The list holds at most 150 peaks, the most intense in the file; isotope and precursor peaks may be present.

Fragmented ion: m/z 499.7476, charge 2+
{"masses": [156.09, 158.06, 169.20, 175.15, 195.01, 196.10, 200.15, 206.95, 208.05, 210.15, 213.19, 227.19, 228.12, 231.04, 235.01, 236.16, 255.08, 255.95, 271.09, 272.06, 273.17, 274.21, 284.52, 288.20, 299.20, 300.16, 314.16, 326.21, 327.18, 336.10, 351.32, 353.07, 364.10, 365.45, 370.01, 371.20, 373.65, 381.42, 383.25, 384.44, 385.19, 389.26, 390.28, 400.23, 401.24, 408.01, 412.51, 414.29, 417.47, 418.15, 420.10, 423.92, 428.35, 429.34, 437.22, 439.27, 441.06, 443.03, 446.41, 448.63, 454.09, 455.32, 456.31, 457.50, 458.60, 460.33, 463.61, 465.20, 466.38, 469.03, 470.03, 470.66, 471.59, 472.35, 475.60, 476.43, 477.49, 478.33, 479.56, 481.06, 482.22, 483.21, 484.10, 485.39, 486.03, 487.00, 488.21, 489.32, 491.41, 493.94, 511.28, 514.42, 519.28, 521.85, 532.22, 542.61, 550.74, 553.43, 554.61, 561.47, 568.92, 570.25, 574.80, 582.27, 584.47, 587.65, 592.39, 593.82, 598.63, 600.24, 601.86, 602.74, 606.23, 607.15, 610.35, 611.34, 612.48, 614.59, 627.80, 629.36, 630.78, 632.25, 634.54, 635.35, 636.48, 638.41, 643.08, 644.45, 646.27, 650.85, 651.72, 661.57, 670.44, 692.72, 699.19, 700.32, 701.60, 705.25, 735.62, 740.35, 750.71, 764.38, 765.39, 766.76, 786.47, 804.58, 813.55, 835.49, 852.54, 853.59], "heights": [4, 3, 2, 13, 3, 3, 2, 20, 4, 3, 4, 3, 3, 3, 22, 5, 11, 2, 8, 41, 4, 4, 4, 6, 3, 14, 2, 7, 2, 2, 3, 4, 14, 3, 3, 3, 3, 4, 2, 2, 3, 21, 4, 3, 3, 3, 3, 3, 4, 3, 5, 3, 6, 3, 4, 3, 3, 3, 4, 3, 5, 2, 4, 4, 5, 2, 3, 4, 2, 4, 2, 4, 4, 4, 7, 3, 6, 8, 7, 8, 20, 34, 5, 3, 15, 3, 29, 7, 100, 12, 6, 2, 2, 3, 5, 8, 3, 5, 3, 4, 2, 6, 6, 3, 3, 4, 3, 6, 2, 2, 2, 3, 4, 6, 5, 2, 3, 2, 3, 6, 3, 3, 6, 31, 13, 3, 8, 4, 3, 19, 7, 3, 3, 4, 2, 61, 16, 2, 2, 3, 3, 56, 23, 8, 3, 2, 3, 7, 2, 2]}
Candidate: YAEFVNQK
Est. probability: 98%
PTMs: none; Elemental formula: C46H67N11O14; Share of listed intensity explained: 27%; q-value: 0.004; Organism: Homo sapiens; Precursor neutral mass: 997.481 Da; Termini: one end was not made by the enzyme
Labelled peaks:
ion	m/z
a2	206.95
b2	235.01
a3	336.10
b3	364.10
y3	389.26
y3 13C	390.28
a4	483.21
y4	488.21
y4 13C	489.32
b4	511.28
b5	610.35
b5 13C	611.34
y5	635.35
y5 13C	636.48
y6	764.38
y6 13C	765.39

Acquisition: Sample from Homo sapiens. Proteolysis was carried out with trypsin. Fragmentation was carried out by CID, with LTQ Orbitrap Velos as the instrument. Fragments were measured at unit resolution, so match them within 0.5 m/z.